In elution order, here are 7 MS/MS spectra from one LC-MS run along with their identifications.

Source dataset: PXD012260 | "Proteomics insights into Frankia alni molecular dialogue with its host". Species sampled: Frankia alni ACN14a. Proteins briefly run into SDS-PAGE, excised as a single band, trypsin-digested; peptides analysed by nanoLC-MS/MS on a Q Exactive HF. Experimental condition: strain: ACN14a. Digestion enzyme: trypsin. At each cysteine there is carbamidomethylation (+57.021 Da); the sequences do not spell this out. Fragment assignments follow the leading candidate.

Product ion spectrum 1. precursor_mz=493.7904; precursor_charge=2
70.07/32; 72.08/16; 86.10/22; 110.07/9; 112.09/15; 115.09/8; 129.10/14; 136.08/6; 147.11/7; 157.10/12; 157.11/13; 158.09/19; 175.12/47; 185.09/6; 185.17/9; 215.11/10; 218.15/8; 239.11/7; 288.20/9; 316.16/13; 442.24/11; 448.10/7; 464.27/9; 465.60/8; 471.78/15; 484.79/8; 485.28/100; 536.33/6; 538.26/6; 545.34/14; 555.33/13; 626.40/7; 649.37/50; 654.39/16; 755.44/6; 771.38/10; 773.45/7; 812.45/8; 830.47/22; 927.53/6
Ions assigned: 175.12 is y1 +R | 545.34 is y5 | 773.45 is y7 +VE | 830.47 is y8 +G | 442.24 is b4 | 555.33 is b5 +I | 654.39 is b6 +V | 755.44 is b7 +T | 157.11 is y1-H2O | 158.09 is y1-NH3 | 215.11 is y2-NH3 | 316.16 is y3-NH3 | 626.40 is a6 | 484.79 is precursor-H2O 2+ | 485.28 is precursor-NH3 2+ | 129.10 is internal GV-CO | 157.10 is internal GV | 72.08 is imm V | 86.10 is imm L/I | 112.09 is imm R-NH3
Rank 1: RGVEIVTGR - 99%
Explained intensity: 63% | Precursor neutral mass: 985.566 Da

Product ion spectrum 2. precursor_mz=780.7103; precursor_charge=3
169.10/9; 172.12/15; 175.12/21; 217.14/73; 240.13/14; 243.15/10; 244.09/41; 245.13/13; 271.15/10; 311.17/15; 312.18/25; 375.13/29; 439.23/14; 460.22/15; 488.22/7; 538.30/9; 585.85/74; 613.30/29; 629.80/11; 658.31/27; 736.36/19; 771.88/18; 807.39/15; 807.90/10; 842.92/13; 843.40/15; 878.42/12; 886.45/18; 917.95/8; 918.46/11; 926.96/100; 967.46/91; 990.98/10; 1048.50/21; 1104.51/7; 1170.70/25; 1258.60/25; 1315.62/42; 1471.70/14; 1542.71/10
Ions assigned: 175.12 is y1 +R | 312.18 is y2 +H | 613.30 is y5 +TAE | 967.46 is y9 | 1104.51 is y10 +H | 1258.60 is y12 +PG | 629.80 is y12 2+ | 1315.62 is y13 +G | 658.31 is y13 2+ | 1471.70 is y15 +GV | 736.36 is y15 2+ | 1542.71 is y16 +A | 771.88 is y16 2+ | 807.39 is y17 2+ +A | 842.92 is y18 2+ +A | 878.42 is y19 2+ +A | 926.96 is y20 2+ +P | 990.98 is y22 2+ +GA | 1048.50 is y23 2+ +D | 245.13 is b2 +MI | 488.22 is b5 +DGA | 917.95 is y20-H2O 2+ | 918.46 is y20-NH3 2+ | 217.14 is a2 | 460.22 is a5 | 169.10 is internal AP | 240.13 is internal APA | 244.09 is internal DGA | 311.17 is internal APAA | 439.23 is internal PAAAAG
Rank 1: MIDGAPAAAAGVGPGHPAADTAEHR - 99%
Explained intensity: 77% | Precursor neutral mass: 2339.109 Da

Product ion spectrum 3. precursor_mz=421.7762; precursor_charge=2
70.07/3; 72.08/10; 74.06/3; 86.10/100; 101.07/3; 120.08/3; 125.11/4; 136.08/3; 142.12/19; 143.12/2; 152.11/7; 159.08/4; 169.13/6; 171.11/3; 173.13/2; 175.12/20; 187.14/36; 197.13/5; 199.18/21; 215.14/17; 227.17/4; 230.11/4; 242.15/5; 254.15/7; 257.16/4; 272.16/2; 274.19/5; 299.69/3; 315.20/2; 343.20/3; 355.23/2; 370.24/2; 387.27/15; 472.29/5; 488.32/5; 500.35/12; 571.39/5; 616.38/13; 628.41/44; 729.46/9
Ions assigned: 175.12 is y1 +R | 274.19 is y2 +V | 387.27 is y3 +I | 500.35 is y4 +I | 571.39 is y5 +A | 628.41 is y6 +G | 729.46 is y7 +T | 215.14 is b2 +LT | 272.16 is b3 +G | 343.20 is b4 +A | 257.16 is y2-NH3 | 370.24 is y3-NH3 | 197.13 is b2-H2O | 254.15 is b3-H2O | 187.14 is a2 | 315.20 is a4 | 159.08 is internal TG | 199.18 is internal II-CO | 227.17 is internal II | 230.11 is internal TGA | 242.15 is internal GAI | 355.23 is internal GAII | 72.08 is imm V | 74.06 is imm T | 86.10 is imm L/I
Rank 1: LTGAIIVR - 99%
Explained intensity: 81% | Precursor neutral mass: 841.538 Da

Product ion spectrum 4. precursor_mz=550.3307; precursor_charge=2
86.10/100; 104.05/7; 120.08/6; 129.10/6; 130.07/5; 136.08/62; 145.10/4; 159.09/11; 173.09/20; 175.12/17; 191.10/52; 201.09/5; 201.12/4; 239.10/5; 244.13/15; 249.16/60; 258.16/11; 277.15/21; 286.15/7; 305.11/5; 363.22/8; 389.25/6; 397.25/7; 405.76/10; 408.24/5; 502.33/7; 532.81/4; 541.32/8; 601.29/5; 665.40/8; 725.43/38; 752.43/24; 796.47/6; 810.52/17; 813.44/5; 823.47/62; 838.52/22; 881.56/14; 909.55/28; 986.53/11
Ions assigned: 191.10 is y2 +TA | 725.43 is b6 | 363.22 is b6 2+ | 838.52 is b7 +L | 909.55 is b8 +A | 173.09 is y2-H2O | 244.13 is y3-H2O | 810.52 is a7 | 881.56 is a8 | 541.32 is precursor-H2O 2+ | 86.10 is imm L/I
Rank 1: LLRDLNLATA - 90%
Explained intensity: 45% | Precursor neutral mass: 1098.647 Da
Likely also present: LYASYLITR (2+), giving 175.12 is y1 | 277.15 is b2 | 389.25 is y3 | 502.33 is y4 | 665.40 is y5 | 752.43 is y6 | 823.47 is y7 | 986.53 is y8

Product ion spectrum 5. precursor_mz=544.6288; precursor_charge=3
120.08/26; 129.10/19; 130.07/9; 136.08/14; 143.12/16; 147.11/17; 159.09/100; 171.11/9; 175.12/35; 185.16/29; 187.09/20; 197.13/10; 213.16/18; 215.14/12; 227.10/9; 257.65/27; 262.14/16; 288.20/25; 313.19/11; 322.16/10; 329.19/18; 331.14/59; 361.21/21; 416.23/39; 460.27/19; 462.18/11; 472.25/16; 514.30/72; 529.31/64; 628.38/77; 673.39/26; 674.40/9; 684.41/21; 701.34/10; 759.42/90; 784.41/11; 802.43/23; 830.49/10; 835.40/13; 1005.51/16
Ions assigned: 175.12 is y1 +R | 288.20 is y2 +L | 514.30 is y4 +PE | 257.65 is y4 2+ | 684.41 is y6 +GL | 835.40 is b8 | 1005.51 is b10 +LG
Rank 1: LPSHAVDDLGLPELR - 90%
Explained intensity: 20% | Precursor neutral mass: 1630.865 Da

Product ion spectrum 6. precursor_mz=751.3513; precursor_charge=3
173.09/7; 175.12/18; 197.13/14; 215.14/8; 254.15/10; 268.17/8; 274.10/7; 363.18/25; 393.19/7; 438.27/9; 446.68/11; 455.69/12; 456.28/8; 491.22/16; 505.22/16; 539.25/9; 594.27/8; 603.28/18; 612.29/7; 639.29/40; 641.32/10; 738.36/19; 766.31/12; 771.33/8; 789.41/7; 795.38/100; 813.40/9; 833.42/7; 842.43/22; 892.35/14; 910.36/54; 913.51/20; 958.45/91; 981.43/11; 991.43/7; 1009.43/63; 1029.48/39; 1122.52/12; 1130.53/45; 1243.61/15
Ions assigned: 175.12 is y1 +R | 363.18 is y3 +GM | 639.29 is y5 +FE | 738.36 is y6 +V | 795.38 is y7 +G | 958.45 is y8 +Y | 1029.48 is y9 +A | 1130.53 is y10 +T | 1243.61 is y11 +L | 393.19 is b4 | 766.31 is b9 | 910.36 is b11 +SG | 455.69 is b11 2+ | 1009.43 is b12 +V | 505.22 is b12 2+ | 1122.52 is b13 +L | 612.29 is b14 2+ +T | 892.35 is b11-H2O | 446.68 is b11-H2O 2+ | 991.43 is b12-H2O | 603.28 is b14-H2O 2+ | 981.43 is a12 | 173.09 is internal TA | 197.13 is internal LT-H2O | 215.14 is internal LT
Rank 1: SPAHGGSGDSGVLTAYGVFEGMR - 99%
Explained intensity: 81% | Precursor neutral mass: 2251.032 Da

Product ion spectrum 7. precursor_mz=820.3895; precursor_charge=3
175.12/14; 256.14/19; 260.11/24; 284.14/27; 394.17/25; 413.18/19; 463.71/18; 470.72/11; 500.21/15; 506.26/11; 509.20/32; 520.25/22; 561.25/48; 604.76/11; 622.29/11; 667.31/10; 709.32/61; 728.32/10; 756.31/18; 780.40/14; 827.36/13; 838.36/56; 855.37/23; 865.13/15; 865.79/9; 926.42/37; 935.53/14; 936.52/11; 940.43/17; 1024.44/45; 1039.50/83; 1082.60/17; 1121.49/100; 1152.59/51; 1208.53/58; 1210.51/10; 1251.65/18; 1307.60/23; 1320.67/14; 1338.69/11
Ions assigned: 394.17 is y3 +CSK | 509.20 is y4 +D | 622.29 is y5 +I | 709.32 is y6 +S | 838.36 is y7 +E | 1024.44 is y8 +W | 1121.49 is y9 +P | 561.25 is y9 2+ | 1208.53 is y10 +S | 604.76 is y10 2+ | 1307.60 is y11 +V | 260.11 is b2 +VC | 756.31 is b7 | 855.37 is b8 +V | 926.42 is b9 +A | 463.71 is b9 2+ | 1039.50 is b10 +L | 520.25 is b10 2+ | 1152.59 is b11 +I | 1251.65 is b12 +V | 1338.69 is b13 +S | 1320.67 is b13-H2O | 256.14 is internal PW-CO | 284.14 is internal PW | 413.18 is internal PWE | 500.21 is internal SPWE | 728.32 is internal PWESID
Rank 1: VCTSGNHVALIVSPWESIDCSK - 90%
Explained intensity: 84% | Precursor neutral mass: 2458.147 Da